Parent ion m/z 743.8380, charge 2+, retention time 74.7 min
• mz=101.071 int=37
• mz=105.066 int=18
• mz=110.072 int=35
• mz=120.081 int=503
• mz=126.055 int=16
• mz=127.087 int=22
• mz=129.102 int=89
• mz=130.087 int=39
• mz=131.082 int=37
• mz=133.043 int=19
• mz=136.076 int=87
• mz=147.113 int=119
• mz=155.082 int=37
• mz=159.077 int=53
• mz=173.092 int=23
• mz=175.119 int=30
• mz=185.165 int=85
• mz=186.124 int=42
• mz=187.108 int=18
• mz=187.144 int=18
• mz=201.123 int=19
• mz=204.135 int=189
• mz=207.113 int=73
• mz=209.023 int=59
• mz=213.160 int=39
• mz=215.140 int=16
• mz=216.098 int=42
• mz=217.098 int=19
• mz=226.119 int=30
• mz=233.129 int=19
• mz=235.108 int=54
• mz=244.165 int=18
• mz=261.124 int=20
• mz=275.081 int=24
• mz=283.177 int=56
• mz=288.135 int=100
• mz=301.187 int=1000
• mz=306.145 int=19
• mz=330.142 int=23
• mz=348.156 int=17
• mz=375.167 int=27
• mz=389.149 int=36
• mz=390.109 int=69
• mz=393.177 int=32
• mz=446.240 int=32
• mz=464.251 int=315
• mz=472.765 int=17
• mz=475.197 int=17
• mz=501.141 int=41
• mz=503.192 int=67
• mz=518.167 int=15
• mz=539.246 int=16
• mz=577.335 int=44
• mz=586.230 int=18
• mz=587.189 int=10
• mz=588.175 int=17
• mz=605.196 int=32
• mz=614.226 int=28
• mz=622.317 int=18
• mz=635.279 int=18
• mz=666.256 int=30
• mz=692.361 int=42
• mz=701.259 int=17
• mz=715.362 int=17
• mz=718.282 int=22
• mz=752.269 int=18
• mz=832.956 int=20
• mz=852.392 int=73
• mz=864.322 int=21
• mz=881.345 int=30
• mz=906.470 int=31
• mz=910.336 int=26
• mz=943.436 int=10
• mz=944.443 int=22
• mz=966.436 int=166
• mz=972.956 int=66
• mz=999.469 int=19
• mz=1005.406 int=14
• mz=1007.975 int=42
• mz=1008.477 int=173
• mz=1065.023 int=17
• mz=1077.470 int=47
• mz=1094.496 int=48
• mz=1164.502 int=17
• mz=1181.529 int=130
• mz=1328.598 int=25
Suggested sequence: ASFSQNC[Carbamidomethyl]DIYPGK
Confidence in the match: confident
Mods: carbamidomethylation on C7 | Theoretical neutral mass: 1485.6558 Da | Error: +3.8 ppm | Intensity explained: 77% | Backbone bonds with an ion: 11 of 12 | Protein: Kininogen-1 (KNG1, P01042) | Position in protein: 242-254
Labelled peaks:
immonium Q	101.071
immonium F	120.081
PG-CO internal	127.087
y1-H2O	129.102
y1-NH3	130.087
a2	131.082
immonium C(cam)	133.043
immonium Y	136.076
y1	147.113
PG internal	155.082
b2	159.077
y2-H2O	186.124
y2-NH3	187.108
y2	204.135
SF-CO internal	207.113
SQ internal	216.098
SF-H2O internal	217.098
YP-CO internal	233.129
SF internal	235.108
YP internal	261.124
NC[Carbamidomethyl] internal	275.081
y3-H2O	283.177
b3-H2O	288.135
y3	301.187
b3	306.145
SQN internal	330.142
b4-H2O	375.167
C[Carbamidomethyl]DI internal	389.149
NC[Carbamidomethyl]D internal	390.109
b4	393.177
y4-H2O	446.240
y4	464.251
NC[Carbamidomethyl]DI internal	503.192
QNC[Carbamidomethyl]D internal	518.167
y5	577.335
b6	635.279
y6	692.361
y7	852.392
b8	910.336
y8	966.436
b9-H2O	1005.406
y9-NH3	1077.470
y9	1094.496
y10-NH3	1164.502
y10	1181.529
y11	1328.598

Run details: The sample was taken from Homo sapiens. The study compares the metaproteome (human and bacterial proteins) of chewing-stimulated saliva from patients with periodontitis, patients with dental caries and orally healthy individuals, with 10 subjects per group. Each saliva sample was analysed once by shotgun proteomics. The sample: material: stimulated saliva; extract: LysC and trypsin digest; method: nano-LC C18 reversed phase, Q Exactive HF, top12 DDA HCD. Peptide fragmentation: HCD.